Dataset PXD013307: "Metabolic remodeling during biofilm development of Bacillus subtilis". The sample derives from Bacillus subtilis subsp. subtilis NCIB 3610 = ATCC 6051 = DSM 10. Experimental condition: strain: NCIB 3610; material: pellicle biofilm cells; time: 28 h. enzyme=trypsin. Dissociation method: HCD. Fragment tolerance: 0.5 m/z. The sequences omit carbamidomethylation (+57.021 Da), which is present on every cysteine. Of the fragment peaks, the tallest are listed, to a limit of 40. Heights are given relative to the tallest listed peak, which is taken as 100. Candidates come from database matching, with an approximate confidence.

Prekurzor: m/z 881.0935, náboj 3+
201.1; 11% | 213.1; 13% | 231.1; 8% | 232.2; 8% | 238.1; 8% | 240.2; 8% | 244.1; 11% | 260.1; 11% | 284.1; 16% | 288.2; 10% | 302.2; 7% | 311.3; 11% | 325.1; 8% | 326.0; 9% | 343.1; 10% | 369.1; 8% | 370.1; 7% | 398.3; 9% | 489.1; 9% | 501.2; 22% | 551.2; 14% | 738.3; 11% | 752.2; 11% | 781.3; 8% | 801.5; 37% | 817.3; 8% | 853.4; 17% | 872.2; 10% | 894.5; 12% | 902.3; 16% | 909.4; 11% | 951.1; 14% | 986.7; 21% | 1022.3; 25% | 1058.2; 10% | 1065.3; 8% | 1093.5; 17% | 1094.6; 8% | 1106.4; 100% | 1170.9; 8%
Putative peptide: ETAEPAAAIADVREEADSPAETELR
Posterior probability: 0.99
Competing matches: none close
Formula: C109H177N31O45
Monoisotopic mass: 2640.2515 Da
Intensity explained: 57%
Backbone bonds with an ion: 11 of 24
Source protein: Stage VI sporulation protein D (spoVID, P37963)
Location: 273-297
Order not shown by the fragments: E1-T2, P5-A6, A10-D11, R13-D17, S18-E23, L24-R25
Ions assigned: 288.2 (y2); 902.3 (y8); 752.2 (y13 2+); 801.5 (y14 2+); 894.5 (y16 2+); 951.1 (y17 2+); 986.7 (y18 2+); 1022.3 (y19 2+); 1106.4 (y21 2+); 1170.9 (y22 2+); 231.1 (b2); 302.2 (b3); 501.2 (y4-NH3); 213.1 (b2-H2O); 284.1 (b3-H2O)